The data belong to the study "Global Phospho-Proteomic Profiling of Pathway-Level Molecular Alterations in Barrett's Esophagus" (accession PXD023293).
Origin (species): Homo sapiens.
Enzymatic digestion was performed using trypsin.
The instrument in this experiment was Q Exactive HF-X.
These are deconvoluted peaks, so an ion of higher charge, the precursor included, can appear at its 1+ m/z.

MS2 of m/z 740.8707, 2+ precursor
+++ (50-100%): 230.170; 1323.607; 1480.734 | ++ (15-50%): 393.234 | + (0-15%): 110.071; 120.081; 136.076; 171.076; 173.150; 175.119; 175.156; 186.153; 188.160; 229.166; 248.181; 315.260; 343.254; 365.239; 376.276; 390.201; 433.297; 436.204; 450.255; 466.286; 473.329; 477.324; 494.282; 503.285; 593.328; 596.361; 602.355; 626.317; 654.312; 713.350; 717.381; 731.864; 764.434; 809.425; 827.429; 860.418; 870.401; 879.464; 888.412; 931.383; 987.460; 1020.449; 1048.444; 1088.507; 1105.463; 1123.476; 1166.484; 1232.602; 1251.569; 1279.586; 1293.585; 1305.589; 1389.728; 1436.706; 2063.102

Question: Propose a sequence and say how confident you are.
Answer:
- (tmt)-YTC(cam)SFC(cam)GK(tmt), 0.99

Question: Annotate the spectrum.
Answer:
120.081 imm F
136.076 imm Y
230.170 intact tag
365.239 a1
376.276 y1
393.234 b1
433.297 y2
466.286 a2
494.282 b2
593.328 y3
626.317 a3
654.312 b3
731.864 parent-H2O^2
809.425 y5-H2O
827.429 y5
860.418 a5
870.401 b5-H2O
888.412 b5
987.460 y6
1020.449 a6
1048.444 b6
1088.507 y7
1105.463 b7
1480.734 parent

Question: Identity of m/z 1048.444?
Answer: The ion observed at m/z 1048.444 is b6. It represents the first 6 residues (YTCSFC), charge 1+.

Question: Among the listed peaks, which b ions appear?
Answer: b1, b2, b3, b5, b6 and b7.